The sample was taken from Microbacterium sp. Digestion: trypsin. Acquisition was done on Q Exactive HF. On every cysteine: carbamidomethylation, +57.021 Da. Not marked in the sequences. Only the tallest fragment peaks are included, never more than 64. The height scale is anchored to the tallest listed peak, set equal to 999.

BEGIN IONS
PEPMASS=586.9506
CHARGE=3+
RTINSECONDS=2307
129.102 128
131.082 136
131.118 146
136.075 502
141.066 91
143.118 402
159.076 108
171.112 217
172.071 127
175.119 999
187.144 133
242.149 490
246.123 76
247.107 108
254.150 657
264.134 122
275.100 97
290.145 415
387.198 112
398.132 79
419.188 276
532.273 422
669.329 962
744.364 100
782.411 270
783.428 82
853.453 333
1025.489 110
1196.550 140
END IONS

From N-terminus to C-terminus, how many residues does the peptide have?
16 amino acid residues.

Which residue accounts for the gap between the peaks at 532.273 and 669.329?
Here the gap is 137.056, a match for histidine (H) with its residue mass of 137.059.

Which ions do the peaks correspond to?
175.119 = y1 +R | 290.145 = y2 +D | 419.188 = y3 +E | 532.273 = y4 +I | 669.329 = y5 +H | 782.411 = y6 +I | 853.453 = y7 +A | 1025.489 = y9 +GD | 1196.550 = y11 +GN | 159.076 = b2 +GT | 141.066 = b2-18 | 254.150 = b3-18 | 131.082 = a2 | 172.071 = int. GN | 242.149 = int. IQ | 136.075 = immonium Y

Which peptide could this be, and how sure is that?
1. GTIQYGNGDAIHIEDR: 99%

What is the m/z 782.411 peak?
Ion y6 is the peak at m/z 782.411: the last 6 residues (IHIEDR), charge 1+.